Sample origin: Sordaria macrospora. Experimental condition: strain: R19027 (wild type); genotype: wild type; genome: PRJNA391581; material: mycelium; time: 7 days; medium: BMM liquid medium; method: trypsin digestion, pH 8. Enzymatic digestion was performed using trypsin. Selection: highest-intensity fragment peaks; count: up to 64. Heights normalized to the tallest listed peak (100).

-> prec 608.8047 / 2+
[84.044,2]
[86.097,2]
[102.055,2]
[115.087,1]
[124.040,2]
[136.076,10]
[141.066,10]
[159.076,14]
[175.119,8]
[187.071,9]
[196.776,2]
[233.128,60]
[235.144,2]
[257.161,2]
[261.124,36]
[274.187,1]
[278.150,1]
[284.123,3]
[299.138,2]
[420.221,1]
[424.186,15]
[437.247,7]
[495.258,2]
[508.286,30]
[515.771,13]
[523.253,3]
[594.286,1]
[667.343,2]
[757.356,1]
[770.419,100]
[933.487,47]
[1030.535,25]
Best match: GEPYYVAYVR (99%)
Chemical formula: C58H81N13O16 | Mass error: +2.0 ppm | Explained intensity: 94% | Cleavages seen: 7 of 9 | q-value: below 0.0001 | Protein: ubiquitinyl hydrolase 1 (SMACR_08750, A0A8S9A009)
Fragment assignments: {"y6": 770.42, "internal PY-CO": 233.13, "y7": 933.49, "internal PY": 261.12, "y4": 508.29, "y8": 1030.54, "internal PYY": 424.19, "a2": 159.08, "y8^2": 515.77, "imm Y": 136.08, "b2": 187.07, "y1": 175.12, "y3": 437.25, "internal PYYV": 523.25, "b3": 284.12, "y2-NH3": 257.16, "imm E": 102.06, "imm E-H2O": 84.04, "y3-NH3": 420.22, "internal PYYVAY": 757.36, "y2": 274.19}